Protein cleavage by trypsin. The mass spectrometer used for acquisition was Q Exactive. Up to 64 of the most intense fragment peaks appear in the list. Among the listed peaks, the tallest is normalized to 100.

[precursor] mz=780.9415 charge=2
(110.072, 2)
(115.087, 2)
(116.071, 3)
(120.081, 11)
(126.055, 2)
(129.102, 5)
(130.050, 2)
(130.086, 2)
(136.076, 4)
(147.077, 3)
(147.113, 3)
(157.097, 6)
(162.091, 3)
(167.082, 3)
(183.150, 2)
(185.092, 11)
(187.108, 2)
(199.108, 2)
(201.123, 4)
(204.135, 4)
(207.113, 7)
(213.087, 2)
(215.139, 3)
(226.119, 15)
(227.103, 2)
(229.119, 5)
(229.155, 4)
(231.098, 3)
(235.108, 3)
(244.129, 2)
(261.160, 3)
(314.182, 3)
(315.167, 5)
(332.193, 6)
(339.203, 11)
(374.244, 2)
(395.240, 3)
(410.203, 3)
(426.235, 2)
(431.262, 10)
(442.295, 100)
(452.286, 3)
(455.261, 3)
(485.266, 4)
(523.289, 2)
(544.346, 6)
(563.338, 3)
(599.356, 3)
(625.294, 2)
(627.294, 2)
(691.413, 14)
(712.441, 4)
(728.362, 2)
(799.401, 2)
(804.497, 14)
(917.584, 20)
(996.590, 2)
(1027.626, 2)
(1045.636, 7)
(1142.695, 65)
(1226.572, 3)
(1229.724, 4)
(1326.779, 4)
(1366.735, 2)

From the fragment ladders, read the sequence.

Neutral mass 1559.868 Da (precursor m/z 780.9415, 2+).

Take water plus a proton (19.018) as the start and read the y series from the C-terminus:
y1 147.113: +128.095 = K
y2 204.135: +57.022 = G
y3 332.193: +128.058 = Q
y4 431.262: +99.069 = V
y5 544.346: +113.084 = L/I
y6 691.413: +147.067 = F
y7 804.497: +113.084 = L/I
y8 917.584: +113.087 = L/I
y9 1045.636: +128.052 = Q
y10 1142.695: +97.059 = P
y11 1229.724: +87.029 = S
y12 1326.779: +97.055 = P
From the last y ion to the intact peptide (MH+): 234.10 = possibly A + Y, or F + S, or H + P (order not shown)

What the steps support is (234.10 Da)PSPQLLFLVQGK; they leave the rest open. L = Leu or Ile.

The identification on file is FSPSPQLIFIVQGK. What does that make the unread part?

234.10 = FS (calculated 234.100)
Its calculated mass is 1559.871 Da, and the precursor gives 1559.868.

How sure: high
Fragment matches:
- 1142.695: y10
- 917.584: y8
- 226.119: int PQ
- 691.413: y6
- 804.497: y7
- 120.081: imm. F
- 185.092: int SP
- 339.203: int PQL
- 431.262: y4
- 1045.636: y9
- 207.113: a2
- 157.097: int SP-CO
- 544.346: y5
- 332.193: y3
- 129.102: y1-H2O
- 315.167: y3-NH3
- 1229.724: y11
- 1326.779: y12
- 204.135: y2
- 712.441: int PQLIFI
- 314.182: y3-H2O
- 167.082: int SP-H2O
- 452.286: int PQLI
- 410.203: int PSPQ
- 599.356: int PQLIF
- 261.160: int IF
- 147.113: y1
- 563.338: y10-NH3++
- 235.108: b2
- 523.289: int PSPQL
- 187.108: y2-NH3
- 426.235: int SPQL
- 374.244: int LIF
- 130.086: y1-NH3